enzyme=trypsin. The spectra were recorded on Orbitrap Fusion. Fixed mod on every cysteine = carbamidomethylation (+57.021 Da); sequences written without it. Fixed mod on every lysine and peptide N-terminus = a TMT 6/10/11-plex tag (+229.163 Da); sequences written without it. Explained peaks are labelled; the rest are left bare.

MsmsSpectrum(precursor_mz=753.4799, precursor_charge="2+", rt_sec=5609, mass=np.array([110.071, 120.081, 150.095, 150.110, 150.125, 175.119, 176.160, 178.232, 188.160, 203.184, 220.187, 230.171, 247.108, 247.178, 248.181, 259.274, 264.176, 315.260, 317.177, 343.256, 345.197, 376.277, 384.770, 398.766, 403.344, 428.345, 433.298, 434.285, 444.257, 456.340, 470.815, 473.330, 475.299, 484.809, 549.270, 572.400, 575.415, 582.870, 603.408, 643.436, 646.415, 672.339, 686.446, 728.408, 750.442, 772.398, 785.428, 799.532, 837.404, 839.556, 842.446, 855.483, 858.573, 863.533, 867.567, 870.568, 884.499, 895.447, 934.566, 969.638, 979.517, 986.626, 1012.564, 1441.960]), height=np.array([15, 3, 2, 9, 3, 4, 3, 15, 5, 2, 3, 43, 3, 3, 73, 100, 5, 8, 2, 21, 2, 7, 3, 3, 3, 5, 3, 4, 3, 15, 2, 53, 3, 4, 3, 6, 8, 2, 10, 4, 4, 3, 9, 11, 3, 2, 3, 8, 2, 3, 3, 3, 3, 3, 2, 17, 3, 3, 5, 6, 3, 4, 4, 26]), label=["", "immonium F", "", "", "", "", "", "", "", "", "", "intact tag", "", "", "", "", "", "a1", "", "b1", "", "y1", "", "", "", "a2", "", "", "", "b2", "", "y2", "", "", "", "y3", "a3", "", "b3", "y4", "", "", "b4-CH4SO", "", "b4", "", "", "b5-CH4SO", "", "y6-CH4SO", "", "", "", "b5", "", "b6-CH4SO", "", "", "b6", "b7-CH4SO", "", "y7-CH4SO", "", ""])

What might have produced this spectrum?
LIFM(ox)IAVPK (almost certain)

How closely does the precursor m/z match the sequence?
That is an error of -0.3 ppm, since the calculated m/z is 753.4801.

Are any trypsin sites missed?
No missed cleavages.

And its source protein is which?
PTS system mannose-specific EIIBCA component (manP, O31645), residues 598 to 606.

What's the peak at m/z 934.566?
That peak, m/z 934.566, is b6: the first 6 residues (LIFMIA), charge 1+.